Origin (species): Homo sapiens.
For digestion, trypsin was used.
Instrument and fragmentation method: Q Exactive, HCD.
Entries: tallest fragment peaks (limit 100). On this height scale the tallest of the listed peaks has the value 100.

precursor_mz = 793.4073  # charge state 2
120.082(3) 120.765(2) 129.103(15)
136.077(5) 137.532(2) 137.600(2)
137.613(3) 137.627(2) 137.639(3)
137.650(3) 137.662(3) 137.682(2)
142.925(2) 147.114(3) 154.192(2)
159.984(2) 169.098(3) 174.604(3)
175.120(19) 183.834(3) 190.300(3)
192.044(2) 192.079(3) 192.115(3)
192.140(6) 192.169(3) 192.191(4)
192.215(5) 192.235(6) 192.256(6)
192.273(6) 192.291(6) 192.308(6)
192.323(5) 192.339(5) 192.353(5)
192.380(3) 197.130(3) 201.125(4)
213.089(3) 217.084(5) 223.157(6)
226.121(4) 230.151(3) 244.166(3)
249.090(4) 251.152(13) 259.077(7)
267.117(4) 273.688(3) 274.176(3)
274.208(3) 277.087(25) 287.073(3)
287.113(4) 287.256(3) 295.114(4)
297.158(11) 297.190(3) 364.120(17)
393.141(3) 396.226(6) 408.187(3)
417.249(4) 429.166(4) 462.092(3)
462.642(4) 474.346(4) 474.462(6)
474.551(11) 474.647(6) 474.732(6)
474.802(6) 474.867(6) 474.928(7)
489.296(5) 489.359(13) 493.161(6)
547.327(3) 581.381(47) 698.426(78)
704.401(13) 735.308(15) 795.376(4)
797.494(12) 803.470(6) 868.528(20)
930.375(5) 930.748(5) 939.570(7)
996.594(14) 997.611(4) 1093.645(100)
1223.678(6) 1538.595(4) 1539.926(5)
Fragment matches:
- y3, 417.249
- y6, 698.426
- y7, 797.494
- y8, 868.528
- y9, 939.570
- y10, 996.594
- y11, 1093.645
- y11++, 547.327
- b2, 217.084
- b3, 364.120
- b4, 493.161
- b4-CH4SO, 429.166
- internal PGA, 226.121
- internal PGAA, 297.158
- internal PGAAV, 396.226
Best match: SEM[+15.9949]EPGAAVPALRLE - 0.99
Modifications: oxidation on M3
Elemental formula: C67H112N18O24S
Calculated mass: 1584.7818 Da
Precursor mass error: +11.5 ppm
Intensity explained: 39%
Bonds covered: 9 of 14
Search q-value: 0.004
Protein: Structure-specific endonuclease subunit SLX4 (SLX4, Q8IY92)
Protein's organism: Homo sapiens
Measured neutral mass: 1584.800 Da